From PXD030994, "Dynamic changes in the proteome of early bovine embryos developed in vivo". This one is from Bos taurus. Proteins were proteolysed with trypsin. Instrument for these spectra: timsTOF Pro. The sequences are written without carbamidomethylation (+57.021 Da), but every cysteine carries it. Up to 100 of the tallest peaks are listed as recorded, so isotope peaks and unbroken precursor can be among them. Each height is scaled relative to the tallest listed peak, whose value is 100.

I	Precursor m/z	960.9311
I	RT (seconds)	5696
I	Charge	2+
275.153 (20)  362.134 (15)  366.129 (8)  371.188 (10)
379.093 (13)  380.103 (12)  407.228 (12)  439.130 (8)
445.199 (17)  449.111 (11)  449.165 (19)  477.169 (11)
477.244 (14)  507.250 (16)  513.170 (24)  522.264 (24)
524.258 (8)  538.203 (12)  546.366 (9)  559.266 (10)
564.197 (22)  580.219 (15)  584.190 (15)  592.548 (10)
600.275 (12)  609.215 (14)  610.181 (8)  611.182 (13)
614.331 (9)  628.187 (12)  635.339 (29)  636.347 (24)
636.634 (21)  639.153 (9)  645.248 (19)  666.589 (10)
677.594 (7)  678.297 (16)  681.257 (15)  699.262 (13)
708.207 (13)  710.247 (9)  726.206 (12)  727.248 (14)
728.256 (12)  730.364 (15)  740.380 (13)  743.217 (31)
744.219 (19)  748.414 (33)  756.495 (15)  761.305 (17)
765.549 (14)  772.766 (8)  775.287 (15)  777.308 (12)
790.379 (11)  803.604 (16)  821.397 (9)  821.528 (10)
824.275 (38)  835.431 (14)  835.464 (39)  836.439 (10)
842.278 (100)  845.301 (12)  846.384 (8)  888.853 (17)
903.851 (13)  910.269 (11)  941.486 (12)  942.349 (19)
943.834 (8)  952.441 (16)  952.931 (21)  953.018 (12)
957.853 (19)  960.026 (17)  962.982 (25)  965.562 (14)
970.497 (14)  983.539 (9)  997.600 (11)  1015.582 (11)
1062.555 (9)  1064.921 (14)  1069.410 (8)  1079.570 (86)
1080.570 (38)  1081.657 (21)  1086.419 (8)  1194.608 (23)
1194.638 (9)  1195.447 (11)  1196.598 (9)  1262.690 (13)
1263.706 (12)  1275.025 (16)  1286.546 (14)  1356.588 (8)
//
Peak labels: 407.23 = y3; 522.26 = y4; 635.34 = y5; 748.41 = y6; 835.46 = y7; 1079.57 = y9; 1194.61 = y10; 362.13 = b3; 477.17 = b4; 564.20 = b5; 727.25 = b6; 842.28 = b7; 1086.42 = b9; 1286.55 = b11; 1015.58 = y9-CH4SO; 1062.56 = y9-NH3; 824.28 = b7-H2O; 699.26 = a6; 366.13 = int DSY; 636.35 = y5 13C; 728.26 = b6 13C; 1080.57 = y9 13C
Top candidate: VDM[+15.9949]DSYDPFSLLDM[+15.9949]LK (prob. 0.99)
Modified residues: oxidation on M3 and oxidation on M14; Chemical formula: C84H129N17O30S2; Theoretical neutral mass: 1919.8533 Da; Mass error: -2.9 ppm; Intensity explained: 36%; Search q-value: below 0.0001; Measured neutral mass: 1919.848 Da; Residues the ladder does not order: V1-M3, P8-F9, M14-K16